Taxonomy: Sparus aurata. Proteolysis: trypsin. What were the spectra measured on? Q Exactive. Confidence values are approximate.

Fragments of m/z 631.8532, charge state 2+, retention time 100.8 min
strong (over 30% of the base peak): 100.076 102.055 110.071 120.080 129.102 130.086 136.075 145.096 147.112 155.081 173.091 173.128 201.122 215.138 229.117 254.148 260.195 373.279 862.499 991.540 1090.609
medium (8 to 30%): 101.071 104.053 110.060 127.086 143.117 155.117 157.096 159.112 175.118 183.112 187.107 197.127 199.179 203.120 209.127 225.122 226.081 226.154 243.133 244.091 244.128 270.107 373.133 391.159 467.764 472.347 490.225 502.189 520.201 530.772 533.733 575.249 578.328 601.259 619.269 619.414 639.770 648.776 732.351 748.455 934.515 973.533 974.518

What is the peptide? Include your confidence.
ATVENEFVLLK
ID confidence: secure

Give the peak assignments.
y1+ = 147.112, y2+ = 260.195, y3+ = 373.279, y4+ = 472.347, y5+ = 619.414, y6+ = 748.455, y7+ = 862.499, y8+ = 991.540, y9+ = 1090.609, b2+ = 173.091, y1-H2O+ = 129.102, y1-NH3+ = 130.086, y8-H2O+ = 973.533, y8-NH3+ = 974.518, b2-H2O+ = 155.081, b3-H2O+ = 254.148, a2+ = 145.096, internal TV-CO = 173.128, internal TV-H2O = 183.112, internal TV = 201.122, internal EN-H2O = 226.081, internal VE = 229.117, internal EN = 244.091, internal ENE = 373.133, internal NEF = 391.159, internal NEFV = 490.225, internal ENEF = 520.201, E immonium = 102.055, F immonium = 120.080

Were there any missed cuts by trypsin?
No missed cleavages.